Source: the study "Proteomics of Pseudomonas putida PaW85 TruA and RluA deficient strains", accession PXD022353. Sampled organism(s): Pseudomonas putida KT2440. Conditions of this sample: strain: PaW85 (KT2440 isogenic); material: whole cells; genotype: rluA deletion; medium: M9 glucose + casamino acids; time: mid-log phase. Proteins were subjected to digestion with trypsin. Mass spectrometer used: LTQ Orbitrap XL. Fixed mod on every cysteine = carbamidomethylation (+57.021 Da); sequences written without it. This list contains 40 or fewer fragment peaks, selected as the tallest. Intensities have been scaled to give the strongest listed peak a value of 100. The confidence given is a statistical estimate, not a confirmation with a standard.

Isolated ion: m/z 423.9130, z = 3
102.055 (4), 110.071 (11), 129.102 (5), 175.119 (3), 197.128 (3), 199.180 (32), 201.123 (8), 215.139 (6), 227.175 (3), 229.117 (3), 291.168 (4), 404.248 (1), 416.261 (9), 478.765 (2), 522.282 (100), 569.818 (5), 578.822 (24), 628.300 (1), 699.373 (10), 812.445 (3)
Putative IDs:
  LLSTRPADAIGR | firm
Modified residues: none; Molecular formula: C54H96N18O17; Calculated mass: 1268.7201 Da; Intensity explained: 83%; Backbone bonds with an ion: 6 of 11; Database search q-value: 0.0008; Source protein: Bifunctional protein PutA (putA, Q88D80); Order not shown by the fragments: T4-R5, P6-D8, A9-G11
Interpreted peaks:
- 175.119: y_1
- 416.261: y_4
- 699.373: y_7
- 478.765: y_9^2
- 522.282: y_10^2
- 578.822: y_11^2
- 227.175: b_2
- 569.818: y_11-H2O^2
- 199.180: a_2
- 201.123: int. LS